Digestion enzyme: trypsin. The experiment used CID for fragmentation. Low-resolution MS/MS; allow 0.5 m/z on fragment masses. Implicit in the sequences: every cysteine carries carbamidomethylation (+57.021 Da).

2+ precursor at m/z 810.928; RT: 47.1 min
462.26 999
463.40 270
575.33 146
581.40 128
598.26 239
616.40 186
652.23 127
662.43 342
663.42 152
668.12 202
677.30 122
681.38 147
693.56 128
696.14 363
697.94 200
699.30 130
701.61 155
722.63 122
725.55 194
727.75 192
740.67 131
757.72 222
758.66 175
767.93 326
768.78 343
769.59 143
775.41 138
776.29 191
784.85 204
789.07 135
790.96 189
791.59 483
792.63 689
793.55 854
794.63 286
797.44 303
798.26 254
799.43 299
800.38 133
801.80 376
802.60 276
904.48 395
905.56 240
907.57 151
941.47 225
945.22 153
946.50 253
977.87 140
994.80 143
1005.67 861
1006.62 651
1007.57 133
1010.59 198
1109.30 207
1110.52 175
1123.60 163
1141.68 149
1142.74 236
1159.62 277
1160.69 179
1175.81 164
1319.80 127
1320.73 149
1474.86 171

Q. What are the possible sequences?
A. TEASGGITLESLPAFK (0.99)

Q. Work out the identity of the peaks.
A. 462.26: y4, 575.33: y5 +L, 662.43: y6 +S, 791.59: y7 +E, 904.48: y8 +L, 1005.67: y9 +T, 1175.81: y11 +GI, 1319.80: y13 +SG, 696.14: y14++ +A, 616.40: b7, 1159.62: b12, 1474.86: b15 +PAF, 598.26: b7-H2O, 699.30: b8-H2O, 941.47: b10-H2O, 1141.68: b12-H2O, 801.80: prec-H2O++, 463.40: y4 M+1, 663.42: y6 M+1, 905.56: y8 M+1, 1006.62: y9 M+1, 1160.69: b12 M+1